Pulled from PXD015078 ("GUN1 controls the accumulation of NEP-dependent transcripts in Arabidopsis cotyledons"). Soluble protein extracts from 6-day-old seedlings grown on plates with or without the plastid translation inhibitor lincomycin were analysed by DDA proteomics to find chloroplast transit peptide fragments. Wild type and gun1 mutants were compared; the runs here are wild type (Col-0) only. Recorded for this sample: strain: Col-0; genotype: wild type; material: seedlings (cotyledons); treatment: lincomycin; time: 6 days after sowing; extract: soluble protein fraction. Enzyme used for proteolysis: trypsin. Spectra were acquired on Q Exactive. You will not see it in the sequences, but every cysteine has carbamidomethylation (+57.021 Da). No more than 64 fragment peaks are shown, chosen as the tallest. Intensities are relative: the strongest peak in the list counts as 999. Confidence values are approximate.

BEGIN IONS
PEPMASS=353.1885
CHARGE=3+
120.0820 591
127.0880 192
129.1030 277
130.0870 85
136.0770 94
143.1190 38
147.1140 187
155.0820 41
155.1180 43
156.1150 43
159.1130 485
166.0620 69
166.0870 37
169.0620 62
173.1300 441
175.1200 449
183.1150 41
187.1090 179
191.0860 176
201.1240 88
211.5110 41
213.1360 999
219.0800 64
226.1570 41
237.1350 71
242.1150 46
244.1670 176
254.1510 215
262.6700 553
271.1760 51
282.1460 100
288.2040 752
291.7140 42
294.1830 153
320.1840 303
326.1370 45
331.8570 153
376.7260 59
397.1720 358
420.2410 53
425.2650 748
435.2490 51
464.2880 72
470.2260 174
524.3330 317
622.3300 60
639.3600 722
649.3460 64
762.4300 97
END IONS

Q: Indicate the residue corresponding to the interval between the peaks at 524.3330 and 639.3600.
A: Subtraction gives 115.0270, which matches the residue mass of aspartate (D) (115.0269).

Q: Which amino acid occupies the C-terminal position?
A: Arginine, i.e. R.

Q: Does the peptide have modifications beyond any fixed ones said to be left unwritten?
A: Yes. To be listed: oxidation on M1.

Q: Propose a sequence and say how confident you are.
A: M(+15.99)ASIDVHLR (99%)

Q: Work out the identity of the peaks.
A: [(155.0820, "b2-CH4SO"), (173.1300, "SI-CO internal"), (175.1200, "y1"), (183.1150, "SI-H2O internal"), (191.0860, "a2"), (201.1240, "SI internal"), (213.1360, "y3 2+"), (219.0800, "b2"), (237.1350, "VH internal"), (242.1150, "b3-CH4SO"), (262.6700, "y4 2+"), (271.1760, "y2-NH3"), (288.2040, "y2"), (320.1840, "y5 2+"), (331.8570, "prec-CH4SO 3+"), (376.7260, "y6 2+"), (420.2410, "y7 2+"), (425.2650, "y3"), (470.2260, "b5-CH4SO"), (524.3330, "y4"), (622.3300, "y5-NH3"), (639.3600, "y5")]

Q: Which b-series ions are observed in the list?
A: b2.

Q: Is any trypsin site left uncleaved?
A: No, none.

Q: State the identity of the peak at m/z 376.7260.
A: m/z 376.7260 is due to y6 2+, that is, the last 6 residues (IDVHLR), charge 2+.

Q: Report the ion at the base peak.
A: m/z 213.1360 = y3 2+; the last 3 residues (HLR), charge 2+.